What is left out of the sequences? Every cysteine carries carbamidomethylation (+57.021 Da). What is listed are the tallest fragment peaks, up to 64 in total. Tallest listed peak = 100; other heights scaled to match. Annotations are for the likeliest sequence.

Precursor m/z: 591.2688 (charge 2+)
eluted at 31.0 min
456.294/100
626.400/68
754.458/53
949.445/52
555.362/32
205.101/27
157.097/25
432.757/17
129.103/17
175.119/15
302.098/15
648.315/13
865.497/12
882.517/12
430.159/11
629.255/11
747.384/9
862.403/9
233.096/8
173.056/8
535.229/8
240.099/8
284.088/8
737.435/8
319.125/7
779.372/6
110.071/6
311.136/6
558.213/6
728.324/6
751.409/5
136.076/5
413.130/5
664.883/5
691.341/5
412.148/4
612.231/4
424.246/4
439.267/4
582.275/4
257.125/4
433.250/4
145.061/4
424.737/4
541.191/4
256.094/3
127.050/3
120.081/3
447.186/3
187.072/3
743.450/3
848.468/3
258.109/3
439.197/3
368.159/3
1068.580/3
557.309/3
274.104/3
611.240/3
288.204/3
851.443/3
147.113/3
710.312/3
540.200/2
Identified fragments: 175.119 y1, 205.101 a2, 233.096 b2, 535.229 y4, 648.315 y5, 747.384 y6, 862.403 y7, 949.445 y8
Call: TMSDVLCAER, almost certain
Chemical formula: C46H80N14O18S2; Error: +1.2 ppm; Share of listed intensity explained: 20%; Backbone bonds with an ion: 6 of 9; Precursor neutral mass: 1180.523 Da

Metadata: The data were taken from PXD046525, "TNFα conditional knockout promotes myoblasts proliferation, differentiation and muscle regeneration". The sample is from Mus musculus. Conditions of this sample: material: primary myoblasts; genotype: floxed control (Tnf flox); time: 2 days differentiation; extract: nuclear protein fraction. Peptides were produced with trypsin as the protease. The instrument was Orbitrap Exploris 480, and the fragmentation method was HCD.